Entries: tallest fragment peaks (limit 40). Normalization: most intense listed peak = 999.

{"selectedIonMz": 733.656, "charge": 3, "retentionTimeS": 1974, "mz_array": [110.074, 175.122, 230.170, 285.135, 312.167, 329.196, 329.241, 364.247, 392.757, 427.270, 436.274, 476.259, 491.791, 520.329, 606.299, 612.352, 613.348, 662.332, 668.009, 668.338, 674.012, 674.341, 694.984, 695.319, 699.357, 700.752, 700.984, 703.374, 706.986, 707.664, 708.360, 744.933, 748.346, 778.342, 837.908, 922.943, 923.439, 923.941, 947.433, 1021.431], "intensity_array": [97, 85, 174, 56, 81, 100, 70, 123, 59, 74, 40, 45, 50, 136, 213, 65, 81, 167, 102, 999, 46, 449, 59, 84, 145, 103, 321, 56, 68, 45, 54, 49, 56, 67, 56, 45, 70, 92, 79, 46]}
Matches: {"[TMT6plex]-K[TMT6plex]AS[Phospho]GS[Phospho]ENEGDYNPGR": "confident"}
Mods: a TMT 6/10/11-plex tag on the N-terminus, a TMT 6/10/11-plex tag on K1, phosphorylation on S3 and phosphorylation on S5
Chemical formula: C79[13C]8H139N23[15N]2O37P2
Intensity explained: 32%
Bond coverage: 5 of 14
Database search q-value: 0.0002
Neutral mass: 2197.946 Da
Stretches of unproven order: K1-E6, N7-E8, G9-D10, Y11-N12, P13-G14
Peak labels: 175.122 y1; 230.170 intact tag; 312.167 y3-NH3; 329.196 y3; 364.247 b3-H3PO4++; 392.757 b4-H3PO4++; 476.259 b5-H3PO4++; 606.299 y5; 662.332 b8-H3PO4++; 700.984 precursor-H3PO4+++; 748.346 b10-H3PO4++; 778.342 y7; 1021.431 y9

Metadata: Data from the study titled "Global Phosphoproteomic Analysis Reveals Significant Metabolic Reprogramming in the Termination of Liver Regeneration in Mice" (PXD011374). Source species: Mus musculus. The study maps protein phosphorylation in mouse liver at day 5 after partial hepatectomy, the termination phase of liver regeneration. It compares this with control liver. Samples were TMT-labelled and pooled, fractionated by high-pH reverse-phase chromatography, and phosphopeptides were enriched before LC-MS/MS. The sample: material: liver; extract: phosphopeptides (IMAC enrichment). Protease for the digest: trypsin. The fragmentation method was HCD, and the measurements were made on Q Exactive Plus.